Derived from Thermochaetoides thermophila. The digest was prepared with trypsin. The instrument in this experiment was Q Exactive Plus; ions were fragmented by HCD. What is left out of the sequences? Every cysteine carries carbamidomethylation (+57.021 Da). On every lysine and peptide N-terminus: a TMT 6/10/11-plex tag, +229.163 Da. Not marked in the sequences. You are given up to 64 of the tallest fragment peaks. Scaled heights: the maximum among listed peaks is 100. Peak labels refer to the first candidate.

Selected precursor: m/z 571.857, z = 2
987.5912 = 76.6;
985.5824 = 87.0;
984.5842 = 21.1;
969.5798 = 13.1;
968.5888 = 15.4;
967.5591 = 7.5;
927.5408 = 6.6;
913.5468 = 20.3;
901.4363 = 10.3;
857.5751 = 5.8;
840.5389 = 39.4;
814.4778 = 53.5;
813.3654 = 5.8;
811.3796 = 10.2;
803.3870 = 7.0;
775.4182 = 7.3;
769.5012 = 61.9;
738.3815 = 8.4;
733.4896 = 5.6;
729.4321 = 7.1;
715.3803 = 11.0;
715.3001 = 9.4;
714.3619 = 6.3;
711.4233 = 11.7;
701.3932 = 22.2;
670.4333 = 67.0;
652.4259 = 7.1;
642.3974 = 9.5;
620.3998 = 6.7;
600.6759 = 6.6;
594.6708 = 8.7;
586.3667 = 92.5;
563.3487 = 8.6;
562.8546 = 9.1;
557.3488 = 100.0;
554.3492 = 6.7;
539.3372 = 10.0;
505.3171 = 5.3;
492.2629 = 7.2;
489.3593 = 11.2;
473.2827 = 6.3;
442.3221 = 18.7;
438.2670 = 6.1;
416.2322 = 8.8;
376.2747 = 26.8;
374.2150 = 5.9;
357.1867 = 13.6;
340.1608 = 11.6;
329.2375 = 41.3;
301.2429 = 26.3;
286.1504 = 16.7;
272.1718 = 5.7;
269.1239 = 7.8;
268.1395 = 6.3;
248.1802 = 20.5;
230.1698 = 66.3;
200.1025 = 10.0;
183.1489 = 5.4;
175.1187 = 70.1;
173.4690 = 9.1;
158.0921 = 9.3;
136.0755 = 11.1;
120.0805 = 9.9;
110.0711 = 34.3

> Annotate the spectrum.
mz,ion
175.1187,y1
374.2150,y3
473.2827,y4
586.3667,y5
701.3932,y6
814.4778,y7
329.2375,b1
442.3221,b2
557.3488,b3
670.4333,b4
769.5012,b5
840.5389,b6
968.5888,b7
158.0921,y1-NH3
286.1504,y2-NH3
357.1867,y3-NH3
539.3372,b3-H2O
652.4259,b4-H2O
301.2429,a1
562.8546,p-H2O 2+
563.3487,p-NH3 2+
200.1025,internal AQ
230.1698,intact tag

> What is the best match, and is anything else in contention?
VIDLVAQR (confidence 99%)

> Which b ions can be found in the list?
b1, b2, b3, b4, b5, b6 and b7.